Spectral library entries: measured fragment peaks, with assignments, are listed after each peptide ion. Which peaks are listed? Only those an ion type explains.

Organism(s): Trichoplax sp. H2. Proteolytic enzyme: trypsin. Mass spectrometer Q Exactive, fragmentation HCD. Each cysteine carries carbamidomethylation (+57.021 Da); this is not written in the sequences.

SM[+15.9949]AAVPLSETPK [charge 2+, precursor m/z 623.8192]
86.097  599 "immonium L/I"
102.055  126 "immonium E"
129.102  375 "y1-H2O"
130.086  158 "y1-NH3"
143.081  130 "int(AA)"
147.112  265 "y1"
171.076  192 "b2-CH4SO"
235.074  534 "b2"
242.112  108 "b3-CH4SO"
244.165  177 "y2"
306.111  433 "b3"
359.139  113 "b4-H2O"
377.148  398 "b4"
771.423  999 "y7"
870.493  190 "y8"
941.525  151 "y9"
1012.568  323 "y10"
Chance of being right: 99%